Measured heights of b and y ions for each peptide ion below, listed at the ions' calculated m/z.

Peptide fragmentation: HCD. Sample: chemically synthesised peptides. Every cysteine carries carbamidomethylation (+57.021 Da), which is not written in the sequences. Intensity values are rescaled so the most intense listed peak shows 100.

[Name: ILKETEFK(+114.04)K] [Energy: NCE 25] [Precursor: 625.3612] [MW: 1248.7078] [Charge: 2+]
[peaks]
m/z:147.113; I:6; ion:y1
m/z:227.175; I:12; ion:b2
m/z:355.270; I:6; ion:b3
m/z:389.251; I:6; ion:y2
m/z:484.313; I:10; ion:b4
m/z:512.277; I:100; ion:y7^2+
m/z:536.319; I:10; ion:y3
m/z:552.308; I:2; ion:b8^2+
m/z:568.819; I:42; ion:y8^2+
m/z:585.361; I:3; ion:b5
m/z:665.362; I:7; ion:y4
m/z:714.403; I:5; ion:b6
m/z:766.409; I:26; ion:y5
m/z:895.452; I:49; ion:y6
m/z:1023.547; I:45; ion:y7
m/z:1103.609; I:10; ion:b8
m/z:1136.631; I:4; ion:y8

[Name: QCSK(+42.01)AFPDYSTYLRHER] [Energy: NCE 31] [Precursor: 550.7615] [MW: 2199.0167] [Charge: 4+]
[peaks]
m/z:175.119; I:6; ion:y1
m/z:273.621; I:5; ion:b4^2+
m/z:289.096; I:1; ion:b2
m/z:309.139; I:3; ion:b5^2+
m/z:376.129; I:1; ion:b3
m/z:441.220; I:1; ion:y3
m/z:479.569; I:23; ion:y11^3+
m/z:487.762; I:1; ion:y7^2+
m/z:531.278; I:7; ion:y8^2+
m/z:546.234; I:9; ion:b4
m/z:612.810; I:39; ion:y9^2+
m/z:617.271; I:20; ion:b5
m/z:670.323; I:30; ion:y10^2+
m/z:718.849; I:100; ion:y11^2+
m/z:764.340; I:3; ion:b6
m/z:792.384; I:5; ion:y12^2+
m/z:827.902; I:1; ion:y13^2+

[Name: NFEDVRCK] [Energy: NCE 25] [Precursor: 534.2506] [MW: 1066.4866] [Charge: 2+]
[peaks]
m/z:147.113; I:2; ion:y1
m/z:262.119; I:37; ion:b2
m/z:307.143; I:4; ion:y2
m/z:391.161; I:15; ion:b3
m/z:403.695; I:16; ion:y6^2+
m/z:463.245; I:11; ion:y3
m/z:477.229; I:57; ion:y7^2+
m/z:506.188; I:12; ion:b4
m/z:562.313; I:28; ion:y4
m/z:677.340; I:42; ion:y5
m/z:761.358; I:5; ion:b6
m/z:806.383; I:100; ion:y6
m/z:921.388; I:5; ion:b7
m/z:953.451; I:5; ion:y7

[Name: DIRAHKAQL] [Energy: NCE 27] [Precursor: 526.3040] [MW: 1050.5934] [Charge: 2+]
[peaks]
m/z:260.160; I:12; ion:y2
m/z:331.198; I:10; ion:y3
m/z:361.209; I:10; ion:b6^2+
m/z:396.727; I:8; ion:b7^2+
m/z:412.248; I:5; ion:y7^2+
m/z:459.293; I:11; ion:y4
m/z:460.757; I:68; ion:b8^2+
m/z:468.791; I:100; ion:y8^2+
m/z:593.315; I:16; ion:b5
m/z:721.410; I:29; ion:b6
m/z:792.448; I:29; ion:b7
m/z:823.490; I:4; ion:y7

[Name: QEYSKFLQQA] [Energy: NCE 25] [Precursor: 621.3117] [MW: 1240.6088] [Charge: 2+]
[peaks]
m/z:218.114; I:85; ion:y2
m/z:258.108; I:59; ion:b2
m/z:346.172; I:29; ion:y3
m/z:392.187; I:2; ion:b6^2+
m/z:421.172; I:16; ion:b3
m/z:448.729; I:9; ion:b7^2+
m/z:459.256; I:10; ion:y4
m/z:492.761; I:6; ion:y8^2+
m/z:508.204; I:7; ion:b4
m/z:512.759; I:14; ion:b8^2+
m/z:576.788; I:31; ion:b9^2+
m/z:606.325; I:12; ion:y5
m/z:636.299; I:4; ion:b5
m/z:734.420; I:24; ion:y6
m/z:783.367; I:5; ion:b6
m/z:821.452; I:47; ion:y7
m/z:896.451; I:27; ion:b7
m/z:984.515; I:100; ion:y8
m/z:1024.510; I:42; ion:b8
m/z:1113.557; I:14; ion:y9

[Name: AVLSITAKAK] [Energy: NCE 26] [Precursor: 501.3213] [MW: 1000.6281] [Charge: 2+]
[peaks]
m/z:147.113; I:6; ion:y1
m/z:171.113; I:54; ion:b2
m/z:218.150; I:4; ion:y2
m/z:284.197; I:15; ion:b3
m/z:316.211; I:3; ion:y6^2+
m/z:346.245; I:3; ion:y3
m/z:359.727; I:4; ion:y7^2+
m/z:371.229; I:10; ion:b4
m/z:416.269; I:82; ion:y8^2+
m/z:417.282; I:8; ion:y4
m/z:465.803; I:12; ion:y9^2+
m/z:518.330; I:36; ion:y5
m/z:585.361; I:2; ion:b6
m/z:631.414; I:30; ion:y6
m/z:718.446; I:93; ion:y7
m/z:831.530; I:100; ion:y8
m/z:855.530; I:3; ion:b9

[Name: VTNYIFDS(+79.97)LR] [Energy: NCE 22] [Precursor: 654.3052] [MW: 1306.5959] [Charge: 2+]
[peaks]
m/z:175.119; I:13; ion:y1
m/z:201.123; I:27; ion:b2
m/z:288.203; I:11; ion:y2
m/z:315.166; I:18; ion:b3
m/z:455.201; I:10; ion:y3
m/z:478.230; I:39; ion:b4
m/z:554.247; I:22; ion:y8^2+
m/z:570.228; I:9; ion:y4
m/z:591.314; I:25; ion:b5
m/z:604.771; I:30; ion:y9^2+
m/z:717.297; I:100; ion:y5
m/z:830.381; I:70; ion:y6
m/z:993.444; I:37; ion:y7
m/z:1107.487; I:43; ion:y8
m/z:1208.535; I:11; ion:y9

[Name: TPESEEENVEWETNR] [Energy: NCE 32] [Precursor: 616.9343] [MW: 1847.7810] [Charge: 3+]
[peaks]
m/z:175.119; I:48; ion:y1
m/z:199.108; I:41; ion:b2
m/z:289.162; I:7; ion:y2
m/z:328.150; I:20; ion:b3
m/z:390.210; I:17; ion:y3
m/z:415.182; I:25; ion:b4
m/z:519.252; I:43; ion:y4
m/z:544.225; I:24; ion:b5
m/z:673.268; I:44; ion:b6
m/z:705.331; I:100; ion:y5
m/z:802.310; I:48; ion:b7
m/z:834.374; I:44; ion:y6
m/z:916.353; I:72; ion:b8
m/z:933.442; I:7; ion:y7
m/z:1015.421; I:20; ion:b9
m/z:1144.464; I:8; ion:b10

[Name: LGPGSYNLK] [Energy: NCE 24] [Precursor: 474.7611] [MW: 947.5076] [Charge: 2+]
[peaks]
m/z:171.113; I:4; ion:b2
m/z:389.708; I:100; ion:y7^2+
m/z:418.219; I:15; ion:y8^2+
m/z:537.303; I:1; ion:y4
m/z:624.335; I:2; ion:y5
m/z:681.357; I:7; ion:y6
m/z:778.409; I:8; ion:y7
m/z:835.431; I:11; ion:y8

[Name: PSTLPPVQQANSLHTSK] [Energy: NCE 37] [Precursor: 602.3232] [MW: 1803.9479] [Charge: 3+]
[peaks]
m/z:147.113; I:11; ion:y1
m/z:185.092; I:18; ion:b2
m/z:234.145; I:14; ion:y2
m/z:286.140; I:44; ion:b3
m/z:335.193; I:32; ion:y3
m/z:399.224; I:67; ion:b4
m/z:472.251; I:46; ion:y4
m/z:496.277; I:86; ion:b5
m/z:557.286; I:2; ion:y10^2+
m/z:585.336; I:10; ion:y5
m/z:593.329; I:6; ion:b6
m/z:655.347; I:17; ion:y12^2+
m/z:672.367; I:20; ion:y6
m/z:692.398; I:28; ion:b7
m/z:703.873; I:100; ion:y13^2+
m/z:786.410; I:26; ion:y7
m/z:820.456; I:9; ion:b8
m/z:857.448; I:37; ion:y8
m/z:985.506; I:21; ion:y9
m/z:1113.565; I:14; ion:y10
m/z:1212.633; I:3; ion:y11
m/z:1309.686; I:13; ion:y12
m/z:1406.739; I:5; ion:y13

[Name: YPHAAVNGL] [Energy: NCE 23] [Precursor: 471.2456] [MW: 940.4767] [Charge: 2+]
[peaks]
m/z:132.102; I:59; ion:y1
m/z:189.123; I:96; ion:y2
m/z:261.123; I:8; ion:b2
m/z:303.166; I:24; ion:y3
m/z:320.166; I:6; ion:b6^2+
m/z:377.188; I:14; ion:b7^2+
m/z:398.182; I:12; ion:b3
m/z:402.235; I:2; ion:y4
m/z:405.698; I:20; ion:b8^2+
m/z:469.219; I:14; ion:b4
m/z:473.272; I:2; ion:y5
m/z:540.257; I:51; ion:b5
m/z:544.309; I:1; ion:y6
m/z:639.325; I:100; ion:b6
m/z:681.368; I:3; ion:y7
m/z:753.368; I:75; ion:b7
m/z:778.421; I:4; ion:y8
m/z:810.389; I:77; ion:b8

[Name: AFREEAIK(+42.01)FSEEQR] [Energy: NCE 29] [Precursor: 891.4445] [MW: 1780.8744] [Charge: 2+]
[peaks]
m/z:175.119; I:73; ion:y1
m/z:303.178; I:68; ion:y2
m/z:432.220; I:19; ion:y3
m/z:561.263; I:15; ion:y4
m/z:633.299; I:24; ion:b5
m/z:648.295; I:16; ion:y5
m/z:795.363; I:30; ion:y6
m/z:817.420; I:47; ion:b7
m/z:965.469; I:59; ion:y7
m/z:987.526; I:64; ion:b8
m/z:1149.590; I:73; ion:y9
m/z:1278.632; I:23; ion:y10
m/z:1350.669; I:55; ion:b11
m/z:1407.675; I:55; ion:y11
m/z:1479.711; I:100; ion:b12
m/z:1607.770; I:27; ion:b13